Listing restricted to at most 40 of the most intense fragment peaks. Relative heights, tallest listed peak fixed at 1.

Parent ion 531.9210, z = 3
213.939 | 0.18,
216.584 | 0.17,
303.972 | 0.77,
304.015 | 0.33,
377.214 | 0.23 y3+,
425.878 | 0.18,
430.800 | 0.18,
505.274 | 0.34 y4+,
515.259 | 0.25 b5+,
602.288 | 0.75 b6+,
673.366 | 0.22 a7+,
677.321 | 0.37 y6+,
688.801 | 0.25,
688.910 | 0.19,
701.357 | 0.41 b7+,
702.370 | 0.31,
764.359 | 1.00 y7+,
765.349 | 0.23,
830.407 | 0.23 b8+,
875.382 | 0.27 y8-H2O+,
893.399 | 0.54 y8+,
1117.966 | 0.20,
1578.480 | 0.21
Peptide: VRSGDSVESGDQTTR
Conf.: 99%
PTMs: none
Chemical formula: C61H104N22O28
Calculated mass: 1592.7390 Da
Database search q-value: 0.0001
Protein: Torsin-1A-interacting protein 1 (TOR1AIP1, F1N4E5)
Location: 239-253
Residues whose order the peaks leave open: V1-D5, G10-D11, T13-R15

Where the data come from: The material is from Bos taurus. Sample conditions: material: hypothalamic arcuate nucleus. Proteins were subjected to digestion with trypsin. The fragmentation method was HCD, and the measurements were made on Q Exactive HF.